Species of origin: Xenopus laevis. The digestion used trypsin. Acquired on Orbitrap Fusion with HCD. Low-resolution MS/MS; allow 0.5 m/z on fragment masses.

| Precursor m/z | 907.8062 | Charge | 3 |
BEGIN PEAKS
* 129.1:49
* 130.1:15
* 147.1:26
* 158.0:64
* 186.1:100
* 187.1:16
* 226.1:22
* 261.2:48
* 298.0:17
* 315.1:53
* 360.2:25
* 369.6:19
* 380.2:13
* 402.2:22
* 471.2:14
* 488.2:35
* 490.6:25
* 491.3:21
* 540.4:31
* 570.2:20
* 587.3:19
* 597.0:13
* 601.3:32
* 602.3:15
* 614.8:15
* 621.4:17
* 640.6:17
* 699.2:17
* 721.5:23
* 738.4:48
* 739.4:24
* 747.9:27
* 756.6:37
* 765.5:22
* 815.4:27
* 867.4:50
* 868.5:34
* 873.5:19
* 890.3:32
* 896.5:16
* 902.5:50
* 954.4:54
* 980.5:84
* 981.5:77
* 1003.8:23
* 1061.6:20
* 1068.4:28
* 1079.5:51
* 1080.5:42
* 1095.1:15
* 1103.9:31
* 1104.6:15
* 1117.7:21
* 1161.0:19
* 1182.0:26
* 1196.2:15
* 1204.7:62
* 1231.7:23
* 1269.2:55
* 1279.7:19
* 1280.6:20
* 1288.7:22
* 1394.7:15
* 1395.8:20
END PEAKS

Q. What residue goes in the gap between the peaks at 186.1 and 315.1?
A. The observed gap, 129.0, agrees with the residue mass of glutamate (E), 129.0.

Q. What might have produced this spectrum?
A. NAESNAEVKGLDVDSLVIEHIQVNK, probability 0.99

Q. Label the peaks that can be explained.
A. 186.1 [b2]; 980.5 [y8]; 158.0 [a2]; 954.4 [y17(2+)]; 315.1 [b3]; 1079.5 [y9]; 867.4 [y7]; 129.1 [y1-H2O]; 261.2 [y2]; 738.4 [y6]; 1080.5 [y9 13C]; 488.2 [y4]; 868.5 [y7 13C]; 601.3 [y5]; 890.3 [y16(2+)]; 540.4 [y9(2+)]; 1103.9 [y20(2+)]; 1068.4 [y19(2+)]; 747.9 [y13(2+)]; 147.1 [y1]; 1182.0 [b22(2+)]; 360.2 [y3]; 739.4 [y6 13C]; 1003.8 [y18(2+)]; 402.2 [b4]; 765.5 [b15(2+)]; 1117.7 [b21(2+)]; 570.2 [b6-NH3]; 369.6 [y6(2+)]; 1161.0 [y21(2+)]; 1279.7 [y11]; 587.3 [b6]; 699.2 [b7-NH3]; 298.0 [b3-NH3]; 640.6 [y11(2+)]; 614.8 [b12(2+)]; 602.3 [y5 13C]; 1394.7 [y12]; 471.2 [y4-NH3]; 597.0 [y10(2+)]

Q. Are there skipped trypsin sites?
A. It contains 1, located after K9.

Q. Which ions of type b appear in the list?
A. b2, b3, b4, b6, b12, b15, b21 and b22.

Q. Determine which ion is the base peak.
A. Peak at m/z 186.1, assigned b2: the first 2 residues (NA), charge 1+.

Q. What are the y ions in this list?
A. y1, y2, y3, y4, y5, y6, y7, y8, y9, y10, y11, y12, y13, y16, y17, y18, y19, y20 and y21.